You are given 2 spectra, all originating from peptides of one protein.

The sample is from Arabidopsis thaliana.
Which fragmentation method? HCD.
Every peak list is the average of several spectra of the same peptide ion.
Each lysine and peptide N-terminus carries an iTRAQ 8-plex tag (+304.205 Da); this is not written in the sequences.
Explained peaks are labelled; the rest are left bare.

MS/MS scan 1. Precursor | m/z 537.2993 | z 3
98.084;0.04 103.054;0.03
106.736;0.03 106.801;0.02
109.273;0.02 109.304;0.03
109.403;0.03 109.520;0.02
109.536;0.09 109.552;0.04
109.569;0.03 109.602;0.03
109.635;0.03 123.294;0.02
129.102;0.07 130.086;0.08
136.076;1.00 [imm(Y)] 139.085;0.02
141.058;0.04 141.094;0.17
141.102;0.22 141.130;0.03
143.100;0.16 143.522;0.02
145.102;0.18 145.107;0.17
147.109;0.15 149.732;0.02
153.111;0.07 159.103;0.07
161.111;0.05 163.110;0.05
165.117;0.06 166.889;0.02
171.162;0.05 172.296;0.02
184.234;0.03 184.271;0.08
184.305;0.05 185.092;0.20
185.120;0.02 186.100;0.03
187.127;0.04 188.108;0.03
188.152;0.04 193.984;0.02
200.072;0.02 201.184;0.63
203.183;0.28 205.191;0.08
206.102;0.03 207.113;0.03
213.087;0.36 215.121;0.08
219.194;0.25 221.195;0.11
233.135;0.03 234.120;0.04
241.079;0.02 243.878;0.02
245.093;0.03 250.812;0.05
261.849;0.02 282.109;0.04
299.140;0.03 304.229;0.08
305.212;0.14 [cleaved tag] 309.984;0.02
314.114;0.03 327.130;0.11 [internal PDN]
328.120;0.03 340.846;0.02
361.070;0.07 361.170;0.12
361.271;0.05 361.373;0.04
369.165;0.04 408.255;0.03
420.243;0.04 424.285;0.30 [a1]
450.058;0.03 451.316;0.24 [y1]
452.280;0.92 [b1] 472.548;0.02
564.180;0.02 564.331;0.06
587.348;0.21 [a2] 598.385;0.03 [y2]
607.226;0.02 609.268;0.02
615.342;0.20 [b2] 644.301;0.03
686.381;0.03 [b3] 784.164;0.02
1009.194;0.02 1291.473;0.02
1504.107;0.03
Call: FYAPDNFK [99%]

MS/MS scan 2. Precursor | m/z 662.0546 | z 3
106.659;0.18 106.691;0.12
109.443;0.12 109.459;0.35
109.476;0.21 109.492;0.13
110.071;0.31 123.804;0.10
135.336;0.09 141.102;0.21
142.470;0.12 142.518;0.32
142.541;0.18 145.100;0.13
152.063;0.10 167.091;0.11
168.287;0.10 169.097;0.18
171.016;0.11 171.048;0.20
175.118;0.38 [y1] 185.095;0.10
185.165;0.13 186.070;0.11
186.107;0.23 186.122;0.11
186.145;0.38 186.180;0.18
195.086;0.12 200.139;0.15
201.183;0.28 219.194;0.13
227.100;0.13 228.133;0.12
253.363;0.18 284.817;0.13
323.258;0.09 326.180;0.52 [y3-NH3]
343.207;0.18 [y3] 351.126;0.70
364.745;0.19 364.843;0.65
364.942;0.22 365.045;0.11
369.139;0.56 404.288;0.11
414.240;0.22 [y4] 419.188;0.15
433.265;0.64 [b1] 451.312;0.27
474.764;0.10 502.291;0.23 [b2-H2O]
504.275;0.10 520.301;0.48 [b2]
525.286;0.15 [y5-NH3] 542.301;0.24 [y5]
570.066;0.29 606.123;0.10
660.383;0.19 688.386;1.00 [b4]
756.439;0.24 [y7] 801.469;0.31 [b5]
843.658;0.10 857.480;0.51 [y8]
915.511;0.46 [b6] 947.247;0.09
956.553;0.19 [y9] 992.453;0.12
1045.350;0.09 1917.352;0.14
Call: QSPAINLVTTLQAPAR [99%]

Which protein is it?
Large ribosomal subunit protein uL10c (RPL10, Q9FY50).

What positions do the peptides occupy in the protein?
FYAPDNFK (159-166), QSPAINLVTTLQAPAR (186-201).

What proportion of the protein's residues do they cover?
24 of 220 residues covered (11%).